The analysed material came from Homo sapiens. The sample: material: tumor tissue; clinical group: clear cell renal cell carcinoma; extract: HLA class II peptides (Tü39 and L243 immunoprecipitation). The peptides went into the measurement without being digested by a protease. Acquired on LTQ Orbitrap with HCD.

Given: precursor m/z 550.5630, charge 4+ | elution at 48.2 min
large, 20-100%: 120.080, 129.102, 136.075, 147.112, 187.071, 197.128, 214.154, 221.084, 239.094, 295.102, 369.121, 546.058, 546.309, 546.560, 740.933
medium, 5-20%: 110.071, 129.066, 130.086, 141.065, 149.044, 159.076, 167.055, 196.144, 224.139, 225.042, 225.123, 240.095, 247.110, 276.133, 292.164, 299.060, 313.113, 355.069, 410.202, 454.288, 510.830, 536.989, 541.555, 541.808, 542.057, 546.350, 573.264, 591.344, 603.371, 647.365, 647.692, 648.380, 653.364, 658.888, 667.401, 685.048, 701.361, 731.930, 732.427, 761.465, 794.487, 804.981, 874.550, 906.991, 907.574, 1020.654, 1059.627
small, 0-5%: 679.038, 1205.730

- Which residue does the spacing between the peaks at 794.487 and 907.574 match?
  The gap amounts to 113.087; the matching residue is leucine or isoleucine (L/I) at residue mass 113.084.

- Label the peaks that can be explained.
  120.08 is immonium F, 129.10 is y1-H2O, 130.09 is y1-NH3, 136.08 is immonium Y, 147.11 is y1, 159.08 is GE-CO internal, 187.07 is GE internal, 214.15 is a2, 224.14 is b2-H2O, 225.12 is b2-NH3, 276.13 is FQ internal, 292.16 is YK internal, 410.20 is b4-H2O, 454.29 is y7++, 510.83 is y8++, 536.99 is y13+++, 546.06 is precursor-H2O++++, 546.31 is precursor-NH3++++, 546.35 is y9++, 546.56 is precursor-NH3++++ isotope, 573.26 is b5-H2O, 591.34 is y14+++, 603.37 is y10++, 653.36 is y16+++, 658.89 is y11-NH3++, 667.40 is y11++, 685.05 is b17+++, 701.36 is b6-H2O, 731.93 is y12-H2O++, 732.43 is y12-NH3++, 740.93 is y12++, 794.49 is y6, 804.98 is y13++, 907.57 is y7, 1020.65 is y8, 1205.73 is y10

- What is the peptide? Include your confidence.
  QLGEYKFQNALLVRYTKK, probability 99%

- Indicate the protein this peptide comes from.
  Albumin (ALB, P02768), residues 421 to 438.

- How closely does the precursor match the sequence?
  The calculated value is m/z 550.5626, and the resulting error is +0.8 ppm.